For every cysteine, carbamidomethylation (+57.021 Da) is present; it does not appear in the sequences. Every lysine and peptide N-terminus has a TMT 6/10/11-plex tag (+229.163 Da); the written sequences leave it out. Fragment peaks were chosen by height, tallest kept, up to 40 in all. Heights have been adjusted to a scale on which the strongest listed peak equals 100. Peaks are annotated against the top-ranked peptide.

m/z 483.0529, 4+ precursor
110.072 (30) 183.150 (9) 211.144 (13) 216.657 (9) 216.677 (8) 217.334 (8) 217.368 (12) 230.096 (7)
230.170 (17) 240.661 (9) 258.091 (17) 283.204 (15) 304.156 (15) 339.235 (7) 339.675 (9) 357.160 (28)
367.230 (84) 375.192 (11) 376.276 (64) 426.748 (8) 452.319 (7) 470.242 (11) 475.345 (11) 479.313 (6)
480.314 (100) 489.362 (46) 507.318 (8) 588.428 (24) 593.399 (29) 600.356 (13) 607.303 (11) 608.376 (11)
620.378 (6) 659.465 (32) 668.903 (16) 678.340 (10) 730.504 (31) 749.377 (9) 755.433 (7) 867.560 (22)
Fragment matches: 376.28 y1 +K, 489.36 y2 +L, 588.43 y3 +V, 659.47 y4 +A, 730.50 y5 +A, 867.56 y6 +H, 620.38 y9(2+) +CVI, 668.90 y10(2+) +P, 367.23 b1 +H, 480.31 b2 +L, 240.66 b2(2+), 593.40 b3 +L, 600.36 b8(2+), 339.24 a1, 452.32 a2, 183.15 int. LP-CO, 211.14 int. LP, 230.10 int. PC-CO, 258.09 int. PC, 357.16 int. PCV, 470.24 int. LPCV, 607.30 int. PCVIH, 678.34 int. PCVIHA, 110.07 H immonium, 230.17 whole tag
Proposed sequence: HLLPCVIHAAVLK
Probability correct: 99%
Mods: only the fixed ones; Formula: C84[13C]8H155N21[15N]2O19S; Share of listed intensity explained: 82%; Bonds covered: 10 of 12; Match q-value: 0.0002; Order not fixed by the main ion series: C5-I7

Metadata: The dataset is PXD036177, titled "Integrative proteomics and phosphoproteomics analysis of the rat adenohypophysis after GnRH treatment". Species sampled: Rattus norvegicus. Conditions of this sample: material: adenohypophysis; multiplexed conditions: negative control and GnRH (gonadorelin) treated. The proteins had been digested by trypsin. Fragment spectra were generated by HCD and measured on Q Exactive HF.